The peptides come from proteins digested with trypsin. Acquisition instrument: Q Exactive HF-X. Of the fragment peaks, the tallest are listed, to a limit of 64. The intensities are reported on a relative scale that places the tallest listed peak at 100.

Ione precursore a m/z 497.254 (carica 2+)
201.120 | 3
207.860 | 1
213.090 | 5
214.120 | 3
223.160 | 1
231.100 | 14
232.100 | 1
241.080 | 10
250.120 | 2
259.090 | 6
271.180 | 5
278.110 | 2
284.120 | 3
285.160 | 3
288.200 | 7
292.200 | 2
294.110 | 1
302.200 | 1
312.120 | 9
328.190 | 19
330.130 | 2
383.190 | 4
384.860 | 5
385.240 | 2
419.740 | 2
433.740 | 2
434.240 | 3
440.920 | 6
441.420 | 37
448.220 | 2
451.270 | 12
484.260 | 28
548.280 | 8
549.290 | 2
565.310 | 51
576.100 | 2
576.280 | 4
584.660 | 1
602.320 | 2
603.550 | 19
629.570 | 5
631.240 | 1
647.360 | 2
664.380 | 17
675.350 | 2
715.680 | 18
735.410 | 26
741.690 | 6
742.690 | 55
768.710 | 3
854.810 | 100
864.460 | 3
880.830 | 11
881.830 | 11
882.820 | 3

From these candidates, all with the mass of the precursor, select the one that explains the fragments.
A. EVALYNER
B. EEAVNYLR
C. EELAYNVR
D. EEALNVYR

B, which is EEAVNYLR.

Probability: 0.99
Interpreted peaks: 565.31 y4+, 735.41 y6+, 664.38 y5+, 231.10 a2+, 451.27 y3+, 241.08 b2-H2O+, 312.12 b3-H2O+, 548.28 y4-NH3+, 288.20 y2+, 259.09 b2+, 271.18 y2-NH3+, 864.46 y7+, 434.24 y3-NH3+, 647.36 y5-NH3+, 330.13 b3+, 448.22 internal AVNY